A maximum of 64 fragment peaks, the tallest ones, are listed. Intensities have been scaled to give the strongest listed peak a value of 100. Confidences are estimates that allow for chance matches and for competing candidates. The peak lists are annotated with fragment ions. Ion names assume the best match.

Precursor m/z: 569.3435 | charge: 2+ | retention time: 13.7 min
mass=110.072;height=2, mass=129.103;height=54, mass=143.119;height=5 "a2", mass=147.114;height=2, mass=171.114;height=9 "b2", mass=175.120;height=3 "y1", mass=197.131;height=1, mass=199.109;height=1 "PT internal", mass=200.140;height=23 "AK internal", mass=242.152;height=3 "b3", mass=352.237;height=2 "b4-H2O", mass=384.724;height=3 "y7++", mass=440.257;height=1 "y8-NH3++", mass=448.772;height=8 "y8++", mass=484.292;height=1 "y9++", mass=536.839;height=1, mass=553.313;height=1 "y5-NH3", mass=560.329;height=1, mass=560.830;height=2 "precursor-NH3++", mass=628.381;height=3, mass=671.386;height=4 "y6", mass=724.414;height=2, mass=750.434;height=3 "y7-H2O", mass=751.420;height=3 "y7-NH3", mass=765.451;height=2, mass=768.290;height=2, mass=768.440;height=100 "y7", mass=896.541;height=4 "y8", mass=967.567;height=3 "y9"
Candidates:
  GLAKPTPANLR, 99%
PTMs: none
Molecular formula: C50H88N16O14
Explained intensity: 72%
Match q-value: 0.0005
Organism: Acididesulfobacillus acetoxydans
Specificity: one end was not made by the enzyme
Order taken from the database: G1-L2, T6-L10

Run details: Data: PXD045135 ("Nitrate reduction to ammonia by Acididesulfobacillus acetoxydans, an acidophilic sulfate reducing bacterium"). Sample species: Acididesulfobacillus acetoxydans. Protein cleavage by trypsin. Acquired on Orbitrap Exploris 480 with HCD.